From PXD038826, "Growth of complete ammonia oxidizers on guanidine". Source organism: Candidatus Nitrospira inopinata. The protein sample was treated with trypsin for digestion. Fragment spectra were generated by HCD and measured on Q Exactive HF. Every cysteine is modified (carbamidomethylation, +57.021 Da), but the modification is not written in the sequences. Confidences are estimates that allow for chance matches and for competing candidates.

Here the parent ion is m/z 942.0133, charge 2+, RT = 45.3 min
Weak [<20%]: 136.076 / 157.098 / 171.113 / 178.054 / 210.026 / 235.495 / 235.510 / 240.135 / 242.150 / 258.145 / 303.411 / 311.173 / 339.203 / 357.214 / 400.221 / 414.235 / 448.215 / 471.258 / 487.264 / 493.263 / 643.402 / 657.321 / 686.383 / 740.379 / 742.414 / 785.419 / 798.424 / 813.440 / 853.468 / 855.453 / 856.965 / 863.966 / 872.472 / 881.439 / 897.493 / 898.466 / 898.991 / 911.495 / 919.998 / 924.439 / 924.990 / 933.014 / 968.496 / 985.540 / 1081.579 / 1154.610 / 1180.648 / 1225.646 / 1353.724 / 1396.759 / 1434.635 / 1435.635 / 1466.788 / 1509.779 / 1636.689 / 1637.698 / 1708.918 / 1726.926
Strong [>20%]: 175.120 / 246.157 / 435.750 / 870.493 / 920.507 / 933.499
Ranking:
- [+43.0058]-LTVGGSQVLDLNRPTNR (prob. 90%)
Elemental formula: C78H135N27O27 | Mass error: +5.3 ppm | Bonds covered: 10 of 16 | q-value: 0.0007 | From protein: Putative Pilus assembly protein CpaC (NITINOP_0824, A0A0S4KN73) | Precursor neutral mass: 1882.012 Da
Peak labels: 175.120 y1, 487.264 y4, 870.493 y7, 493.263 y8++, 813.440 y15++, 1726.926 y16, 863.966 y16++, 157.098 b1, 258.145 b2, 357.214 b3, 414.235 b4, 471.258 b5, 785.419 b8, 1396.759 b13, 740.379 y6-NH3, 853.468 y7-NH3, 968.496 y8-NH3, 1081.579 y9-NH3, 1180.648 y10-NH3, 1509.779 y14-NH3, 855.453 y16-NH3++, 240.135 b2-H2O, 339.203 b3-H2O, 933.014 prec-H2O++, 933.499 prec-NH3++